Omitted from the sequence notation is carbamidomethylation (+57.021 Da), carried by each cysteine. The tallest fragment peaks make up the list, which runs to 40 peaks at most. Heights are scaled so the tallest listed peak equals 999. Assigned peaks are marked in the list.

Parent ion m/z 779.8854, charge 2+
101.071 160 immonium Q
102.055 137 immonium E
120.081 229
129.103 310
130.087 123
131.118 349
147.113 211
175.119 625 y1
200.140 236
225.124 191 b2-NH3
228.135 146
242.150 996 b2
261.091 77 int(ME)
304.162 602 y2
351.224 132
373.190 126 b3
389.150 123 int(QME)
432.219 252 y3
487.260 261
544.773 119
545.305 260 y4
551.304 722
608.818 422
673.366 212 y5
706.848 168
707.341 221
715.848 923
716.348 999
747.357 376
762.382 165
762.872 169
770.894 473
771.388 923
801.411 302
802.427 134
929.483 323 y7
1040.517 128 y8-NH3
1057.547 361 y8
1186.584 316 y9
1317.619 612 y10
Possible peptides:
#1 LQMEQQQQLQQ[+0.9840]R - 0.95
#2 LQMEQQQQLQ[+0.9840]QR - 0.05
The peaks do not settle the modification site.
Explained intensity: 40%
Bond coverage: 9 of 11
Protein match: Mitochondrial import receptor subunit TOM22 homolog (TOMM22, Q9NS69)
Residues: 106-117
Order not shown by the fragments: L1-Q2

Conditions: The sample material stems from Homo sapiens. Conditions of this sample: material: cell line; strain: A2780CP70. The protease used was trypsin. The method of fragmentation was HCD.